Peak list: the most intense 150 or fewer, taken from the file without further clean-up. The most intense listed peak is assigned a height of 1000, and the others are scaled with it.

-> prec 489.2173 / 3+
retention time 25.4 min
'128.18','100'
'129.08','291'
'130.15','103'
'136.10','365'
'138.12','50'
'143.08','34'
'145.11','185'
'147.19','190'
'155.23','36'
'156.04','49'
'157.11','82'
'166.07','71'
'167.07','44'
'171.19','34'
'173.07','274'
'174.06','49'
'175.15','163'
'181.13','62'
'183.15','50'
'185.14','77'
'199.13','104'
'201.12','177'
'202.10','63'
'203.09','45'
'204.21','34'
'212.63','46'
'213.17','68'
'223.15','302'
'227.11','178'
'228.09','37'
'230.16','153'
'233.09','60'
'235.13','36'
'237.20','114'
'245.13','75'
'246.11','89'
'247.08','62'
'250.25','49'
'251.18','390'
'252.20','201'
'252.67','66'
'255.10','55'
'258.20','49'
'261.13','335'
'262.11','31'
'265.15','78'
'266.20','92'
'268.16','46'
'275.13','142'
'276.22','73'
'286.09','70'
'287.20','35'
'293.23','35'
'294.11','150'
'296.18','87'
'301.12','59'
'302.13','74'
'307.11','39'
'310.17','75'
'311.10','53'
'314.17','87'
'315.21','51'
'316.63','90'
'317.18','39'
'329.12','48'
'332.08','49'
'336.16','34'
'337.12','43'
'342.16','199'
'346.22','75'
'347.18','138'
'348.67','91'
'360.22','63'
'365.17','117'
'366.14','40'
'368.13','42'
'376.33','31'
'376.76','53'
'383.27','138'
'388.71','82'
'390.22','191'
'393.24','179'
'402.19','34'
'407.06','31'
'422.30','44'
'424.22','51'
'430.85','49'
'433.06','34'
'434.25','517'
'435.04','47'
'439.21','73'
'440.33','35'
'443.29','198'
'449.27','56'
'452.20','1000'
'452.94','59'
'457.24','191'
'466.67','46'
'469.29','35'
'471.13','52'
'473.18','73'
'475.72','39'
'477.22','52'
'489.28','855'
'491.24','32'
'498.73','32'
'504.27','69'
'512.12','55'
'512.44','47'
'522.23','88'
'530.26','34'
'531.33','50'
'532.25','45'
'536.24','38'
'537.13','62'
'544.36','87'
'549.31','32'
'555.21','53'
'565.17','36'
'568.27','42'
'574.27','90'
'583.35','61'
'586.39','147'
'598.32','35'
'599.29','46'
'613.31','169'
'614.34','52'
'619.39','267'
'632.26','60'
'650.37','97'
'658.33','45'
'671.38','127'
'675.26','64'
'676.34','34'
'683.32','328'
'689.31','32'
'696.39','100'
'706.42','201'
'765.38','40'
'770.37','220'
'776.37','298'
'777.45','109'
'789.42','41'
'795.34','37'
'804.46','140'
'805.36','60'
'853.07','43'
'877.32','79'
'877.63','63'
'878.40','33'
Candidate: HINSPM(ox)SPEYM(ox)K [very high, 99%]
Formula: C62H96N16O21S2
Theoretical neutral mass: 1464.6377 Da
Precursor mass error: -5.2 ppm
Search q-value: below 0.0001
Observed mass: 1464.630 Da
Explained peaks:
y1-H2O 129.08
imm Y 136.10
y1 147.19
a2 223.15
b2 251.18
b5 2+ 275.13
y2 294.11
y5 2+ 342.16
b3-H2O 347.18
b6 2+ 348.67
b3 365.17
b3 13C 366.14
b7-H2O 2+ 383.27
b4-H2O 434.25
b4 452.20
y3 457.24
b5 549.31
y4 586.39
y5 683.32
b6 696.39
y6 770.37

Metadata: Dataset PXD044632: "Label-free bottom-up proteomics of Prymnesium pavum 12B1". Material from Prymnesium parvum was analysed. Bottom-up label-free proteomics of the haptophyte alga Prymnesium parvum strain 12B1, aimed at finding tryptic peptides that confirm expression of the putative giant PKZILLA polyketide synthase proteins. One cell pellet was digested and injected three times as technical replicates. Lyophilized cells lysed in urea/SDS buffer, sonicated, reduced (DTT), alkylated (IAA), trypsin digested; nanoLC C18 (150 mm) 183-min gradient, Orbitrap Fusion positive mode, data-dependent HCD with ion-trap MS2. For digestion, trypsin was used. MS2 spectra: HCD, acquired on Orbitrap Fusion. Fragment m/z values are accurate only to about 0.5.